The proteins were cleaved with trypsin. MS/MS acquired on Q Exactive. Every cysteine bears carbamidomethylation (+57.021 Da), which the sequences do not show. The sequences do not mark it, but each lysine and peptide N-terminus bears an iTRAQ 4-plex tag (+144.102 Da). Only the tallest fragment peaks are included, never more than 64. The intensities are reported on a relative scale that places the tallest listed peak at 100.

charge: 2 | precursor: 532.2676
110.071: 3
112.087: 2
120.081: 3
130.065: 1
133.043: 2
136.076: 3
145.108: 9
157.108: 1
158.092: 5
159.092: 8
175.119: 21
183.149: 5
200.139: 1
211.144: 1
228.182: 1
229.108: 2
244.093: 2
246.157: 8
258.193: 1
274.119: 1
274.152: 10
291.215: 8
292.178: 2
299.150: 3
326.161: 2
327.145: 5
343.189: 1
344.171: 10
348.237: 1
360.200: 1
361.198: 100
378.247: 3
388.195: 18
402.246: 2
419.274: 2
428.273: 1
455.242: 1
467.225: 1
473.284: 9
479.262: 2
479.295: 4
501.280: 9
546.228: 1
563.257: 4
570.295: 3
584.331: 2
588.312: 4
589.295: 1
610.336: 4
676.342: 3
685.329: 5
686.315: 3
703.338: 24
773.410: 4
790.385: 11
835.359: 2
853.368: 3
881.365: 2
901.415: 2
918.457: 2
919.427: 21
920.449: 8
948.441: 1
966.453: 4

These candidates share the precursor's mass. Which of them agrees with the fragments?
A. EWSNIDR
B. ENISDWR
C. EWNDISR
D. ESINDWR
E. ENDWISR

(B)
Count the b and y ions that match: 3 for A, 10 for B, 3 for C, 6 for D and 5 for E.

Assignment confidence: firm
Annotated peaks:
y1+: 175.12
y2+: 361.20
y4+: 563.26
y5+: 676.34
y6+: 790.39
b1+: 274.15
b2+: 388.20
b3+: 501.28
b4+: 588.31
b5+: 703.34
y1-H2O+: 157.11
y1-NH3+: 158.09
y2-H2O+: 343.19
y2-NH3+: 344.17
y4-NH3+: 546.23
b4-H2O+: 570.30
b5-H2O+: 685.33
b5-NH3+: 686.32
a1+: 246.16
a2+: 360.20
a3+: 473.28
immonium R-NH3: 112.09
immonium W: 159.09
intact tag: 145.11